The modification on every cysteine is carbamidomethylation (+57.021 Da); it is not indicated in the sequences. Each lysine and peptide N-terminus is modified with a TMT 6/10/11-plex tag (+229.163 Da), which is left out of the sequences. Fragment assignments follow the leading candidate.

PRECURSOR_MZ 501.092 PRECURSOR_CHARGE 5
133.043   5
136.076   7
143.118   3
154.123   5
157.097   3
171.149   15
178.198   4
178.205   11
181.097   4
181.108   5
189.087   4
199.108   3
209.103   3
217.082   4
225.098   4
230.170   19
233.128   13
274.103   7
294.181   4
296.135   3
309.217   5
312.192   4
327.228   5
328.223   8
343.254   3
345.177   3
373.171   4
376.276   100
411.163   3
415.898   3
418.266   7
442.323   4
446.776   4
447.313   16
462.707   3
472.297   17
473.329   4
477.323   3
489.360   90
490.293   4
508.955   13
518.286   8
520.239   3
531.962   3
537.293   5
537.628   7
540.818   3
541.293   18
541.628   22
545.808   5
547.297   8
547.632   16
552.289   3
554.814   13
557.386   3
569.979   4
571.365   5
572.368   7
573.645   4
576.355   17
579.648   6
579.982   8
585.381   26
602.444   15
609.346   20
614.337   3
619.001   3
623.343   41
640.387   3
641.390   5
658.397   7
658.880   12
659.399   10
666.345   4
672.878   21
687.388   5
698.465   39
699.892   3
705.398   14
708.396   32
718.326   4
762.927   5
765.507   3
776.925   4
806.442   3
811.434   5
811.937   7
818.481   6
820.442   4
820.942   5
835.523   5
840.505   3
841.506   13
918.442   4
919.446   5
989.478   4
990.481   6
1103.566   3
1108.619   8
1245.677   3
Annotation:
136.08: Imm-Y
181.11: int. AH-CO
189.09: int. SE-CO
209.10: int. AH
217.08: int. SE
225.10: int. HS
230.17: whole tag
274.10: int. GSE
296.14: int. AHS
343.25: b1
376.28: y1
411.16: int. HGSE
415.90: b9 3+
418.27: b5 2+
446.78: b6 2+
472.30: b2
489.36: y2
490.29: b7 2+
518.29: b12 3+
545.81: b8-H2O 2+
547.30: b13 3+
547.63: b13 3+ 13C
554.81: b8 2+
557.39: a3
579.65: b14 3+
579.98: b14 3+ 13C
585.38: b3
602.44: y3
614.34: b9-H2O 2+
623.34: b9 2+
672.88: b10 2+
698.47: b4
708.40: b11 2+
765.51: y4
776.93: b12 2+
811.43: b13-H2O 2+
811.94: b13-H2O 2+ 13C
820.44: b13 2+
820.94: b13 2+ 13C
835.52: b5
1108.62: b8
1245.68: b9
Candidates:
#1 IEILHGSEHVAHSPYILK: 99%
PTMs: only the fixed ones; Theoretical neutral mass: 2500.4208 Da; Explained intensity: 60%; Bonds covered: 17 of 17; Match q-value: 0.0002

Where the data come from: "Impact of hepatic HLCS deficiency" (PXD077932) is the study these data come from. The material is from Mus musculus. The sample: run type: fraction series; material: liver; genotype: Hlcs floxed; time: 24 h fasted; tmt mix: eGFP-injected control and iCre-injected Hlcs liver knockout; fraction: 10. Digestion was done with trypsin. Mass spectrometer Orbitrap Fusion Lumos, fragmentation HCD.